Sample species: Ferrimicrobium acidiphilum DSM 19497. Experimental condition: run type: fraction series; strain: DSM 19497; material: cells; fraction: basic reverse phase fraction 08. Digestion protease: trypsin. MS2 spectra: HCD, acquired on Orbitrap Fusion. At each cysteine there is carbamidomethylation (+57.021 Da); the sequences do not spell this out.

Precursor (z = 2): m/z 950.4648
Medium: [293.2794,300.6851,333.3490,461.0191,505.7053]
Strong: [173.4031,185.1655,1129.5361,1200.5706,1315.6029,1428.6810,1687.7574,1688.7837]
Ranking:
  LVDSGIDAFAYETLEEK 0.90
Modifications: none
Elemental formula: C85H130N18O31
Calculated monoisotopic mass: 1898.9149 Da
Matched intensity: 62%
Source protein: Alanine dehydrogenase 1 (ald, A0A0D8FYF4)
Species: Ferrimicrobium acidiphilum
Precursor neutral mass: 1898.915 Da
Cleavage: one end was not made by the enzyme
Ions assigned:
ion	m/z
a2	185.1655
y9	1129.5361
y10	1200.5706
y11	1315.6029
y12	1428.6810
y15	1687.7574